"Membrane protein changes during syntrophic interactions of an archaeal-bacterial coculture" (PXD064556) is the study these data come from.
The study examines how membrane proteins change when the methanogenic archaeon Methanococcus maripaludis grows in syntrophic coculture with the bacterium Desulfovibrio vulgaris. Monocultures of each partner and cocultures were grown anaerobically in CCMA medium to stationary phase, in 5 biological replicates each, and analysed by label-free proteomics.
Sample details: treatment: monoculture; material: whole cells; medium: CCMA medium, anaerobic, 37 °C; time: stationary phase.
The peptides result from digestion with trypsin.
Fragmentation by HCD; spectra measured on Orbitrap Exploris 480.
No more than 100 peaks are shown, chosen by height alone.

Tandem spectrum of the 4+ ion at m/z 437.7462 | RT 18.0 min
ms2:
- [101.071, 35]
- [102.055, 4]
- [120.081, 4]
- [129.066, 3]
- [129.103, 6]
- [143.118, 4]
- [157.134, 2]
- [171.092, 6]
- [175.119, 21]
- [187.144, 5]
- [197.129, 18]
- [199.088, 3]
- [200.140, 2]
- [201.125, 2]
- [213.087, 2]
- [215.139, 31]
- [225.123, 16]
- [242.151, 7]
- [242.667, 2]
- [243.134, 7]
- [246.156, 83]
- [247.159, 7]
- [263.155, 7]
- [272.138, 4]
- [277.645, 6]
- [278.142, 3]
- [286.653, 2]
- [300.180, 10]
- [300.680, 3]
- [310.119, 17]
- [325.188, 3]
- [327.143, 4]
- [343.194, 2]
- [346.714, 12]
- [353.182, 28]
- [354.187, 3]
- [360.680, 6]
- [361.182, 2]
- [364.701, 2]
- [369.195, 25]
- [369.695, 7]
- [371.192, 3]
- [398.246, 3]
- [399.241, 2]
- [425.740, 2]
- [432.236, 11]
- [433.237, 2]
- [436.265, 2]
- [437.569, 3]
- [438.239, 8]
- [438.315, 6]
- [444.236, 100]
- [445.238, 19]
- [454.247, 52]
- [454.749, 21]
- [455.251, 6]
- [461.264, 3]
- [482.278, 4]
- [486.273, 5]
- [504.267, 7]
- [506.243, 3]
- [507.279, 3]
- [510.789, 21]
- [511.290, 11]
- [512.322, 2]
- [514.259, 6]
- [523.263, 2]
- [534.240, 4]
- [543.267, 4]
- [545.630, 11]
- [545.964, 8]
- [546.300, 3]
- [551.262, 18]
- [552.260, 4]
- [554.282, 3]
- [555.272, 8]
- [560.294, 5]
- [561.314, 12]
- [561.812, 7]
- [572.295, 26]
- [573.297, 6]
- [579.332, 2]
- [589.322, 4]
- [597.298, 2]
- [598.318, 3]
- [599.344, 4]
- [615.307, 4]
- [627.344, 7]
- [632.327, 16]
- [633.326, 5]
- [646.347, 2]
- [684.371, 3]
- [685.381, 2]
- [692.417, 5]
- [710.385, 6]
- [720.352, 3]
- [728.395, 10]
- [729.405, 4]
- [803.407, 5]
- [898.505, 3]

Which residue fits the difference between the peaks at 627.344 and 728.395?
Peak-to-peak difference 101.051; matches threonine (T), residue mass 101.048.

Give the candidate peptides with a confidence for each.
1. LDREITIGIPDRHGR	0.99

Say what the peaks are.
175.119 is y1; 369.195 is y3; 263.155 is y4 2+; 425.740 is y7 2+; 454.247 is y8 2+; 510.789 is y9 2+; 561.314 is y10 2+; 545.630 is y14 3+; 514.259 is b4; 627.344 is b5; 728.395 is b6; 364.701 is b6 2+; 898.505 is b8; 720.352 is y6-NH3; 360.680 is y6-NH3 2+; 710.385 is b6-H2O; 201.125 is a2; 102.055 is immonium E; 361.182 is y6-NH3 2+ isotope; 454.749 is y8 2+ isotope; 455.251 is y8 2+ 2nd isotope; 511.290 is y9 2+ isotope; 545.964 is y14 3+ isotope; 546.300 is y14 3+ 2nd isotope; 561.812 is y10 2+ isotope; 729.405 is b6 isotope

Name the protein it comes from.
CDC48 cell division cycle protein family member (MMP0176, Q6M0U2, Methanococcus maripaludis), residues 336 to 350.